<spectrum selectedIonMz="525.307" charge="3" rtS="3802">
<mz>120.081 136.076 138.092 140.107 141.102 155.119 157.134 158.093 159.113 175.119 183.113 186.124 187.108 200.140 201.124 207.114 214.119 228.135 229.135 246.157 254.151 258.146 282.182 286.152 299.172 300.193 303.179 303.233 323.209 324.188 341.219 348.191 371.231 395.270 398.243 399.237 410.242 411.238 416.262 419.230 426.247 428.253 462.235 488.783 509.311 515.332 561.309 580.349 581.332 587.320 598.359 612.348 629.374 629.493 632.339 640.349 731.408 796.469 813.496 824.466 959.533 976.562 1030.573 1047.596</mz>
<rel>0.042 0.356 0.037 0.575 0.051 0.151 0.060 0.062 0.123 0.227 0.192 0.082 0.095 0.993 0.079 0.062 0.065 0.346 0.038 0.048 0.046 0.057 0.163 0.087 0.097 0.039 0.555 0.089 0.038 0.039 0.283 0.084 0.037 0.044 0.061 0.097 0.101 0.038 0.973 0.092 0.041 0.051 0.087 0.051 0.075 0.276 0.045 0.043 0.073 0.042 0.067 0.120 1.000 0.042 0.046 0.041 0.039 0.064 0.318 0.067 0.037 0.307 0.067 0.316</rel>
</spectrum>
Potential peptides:
* NLLSVAYK(+56.03)NVIGAR	90%
Chemical formula: C71H120N20O20; Calculated mass: 1572.8988 Da; Matched intensity: 84%; Backbone bonds with an ion: 12 of 13; Organism: Homo sapiens; Neutral mass: 1572.899 Da; Stretches of unproven order: N1-L2
What each peak is: 175.119 is y1, 246.157 is y2, 303.179 is y3, 416.262 is y4, 515.332 is y5, 629.374 is y6, 813.496 is y7, 976.562 is y8, 488.783 is y8++, 1047.596 is y9, 228.135 is b2, 341.219 is b3, 428.253 is b4, 598.359 is b6, 158.093 is y1-NH3, 286.152 is y3-NH3, 399.237 is y4-NH3, 612.348 is y6-NH3, 796.469 is y7-NH3, 959.533 is y8-NH3, 1030.573 is y9-NH3, 323.209 is b3-H2O, 410.242 is b4-H2O, 509.311 is b5-H2O, 580.349 is b6-H2O, 581.332 is b6-NH3, 200.140 is a2, 159.113 is int(SV-CO), 183.113 is int(LS-H2O), 186.124 is int(NV-CO), 187.108 is int(SV), 201.124 is int(LS), 214.119 is int(NV), 258.146 is int(SVA), 282.182 is int(LSV-H2O), 299.172 is int(K(+56.03)N), 300.193 is int(LSV), 348.191 is int(YK(+56.03)), 371.231 is int(LSVA), 398.243 is int(K(+56.03)NV), 419.230 is int(AYK(+56.03)), 462.235 is int(YK(+56.03)N), 136.076 is imm(Y)

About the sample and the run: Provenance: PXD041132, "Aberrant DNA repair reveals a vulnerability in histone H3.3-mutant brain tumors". Species sampled: Homo sapiens. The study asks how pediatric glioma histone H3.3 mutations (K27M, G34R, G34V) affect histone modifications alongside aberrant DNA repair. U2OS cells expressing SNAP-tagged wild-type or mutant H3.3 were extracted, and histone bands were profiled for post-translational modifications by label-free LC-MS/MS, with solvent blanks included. Recorded for this sample: strain: U2OS; material: cells (histone gel bands from total extract). The protein sample was treated with trypsin for digestion. Instrument: Q Exactive HF (fragmentation by HCD).